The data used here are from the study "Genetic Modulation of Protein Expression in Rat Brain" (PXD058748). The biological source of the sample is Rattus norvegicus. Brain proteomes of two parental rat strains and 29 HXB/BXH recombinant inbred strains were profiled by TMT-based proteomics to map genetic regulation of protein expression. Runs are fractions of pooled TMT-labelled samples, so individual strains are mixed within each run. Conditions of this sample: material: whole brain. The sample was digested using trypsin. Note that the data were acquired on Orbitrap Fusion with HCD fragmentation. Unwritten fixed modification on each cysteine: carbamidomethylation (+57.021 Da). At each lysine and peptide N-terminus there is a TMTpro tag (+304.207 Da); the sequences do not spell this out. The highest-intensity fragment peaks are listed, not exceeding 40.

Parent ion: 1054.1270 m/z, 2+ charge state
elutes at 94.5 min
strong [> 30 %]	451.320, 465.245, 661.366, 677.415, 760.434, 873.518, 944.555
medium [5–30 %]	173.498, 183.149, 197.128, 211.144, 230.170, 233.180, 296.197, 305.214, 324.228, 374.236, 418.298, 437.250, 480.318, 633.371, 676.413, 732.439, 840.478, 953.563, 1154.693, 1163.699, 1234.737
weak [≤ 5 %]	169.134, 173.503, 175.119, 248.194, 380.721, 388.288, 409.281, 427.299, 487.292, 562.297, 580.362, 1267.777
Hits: {"CPVVLAPLLYPEK": "confident"}
Mods: only the fixed ones
Precursor error: -0.6 ppm
Explained intensity: 89%
Cleavages seen: 11 of 12
Fragment matches:
mz,ion
169.134,int. PV-CO
183.149,int. PL-CO
197.128,int. PV
211.144,int. PL
296.197,int. PVV
305.214,intact tag
324.228,int. PLL
409.281,int. PVVL
437.250,a1
451.320,y1
465.245,b1
480.318,int. PVVLA
487.292,int. PLLY
562.297,b2
580.362,y2
633.371,a3
661.366,b3
677.415,y3
732.439,a4
760.434,b4
840.478,y4
873.518,b5
944.555,b6
953.563,y5
1154.693,b8
1163.699,y7
1234.737,y8
1267.777,b9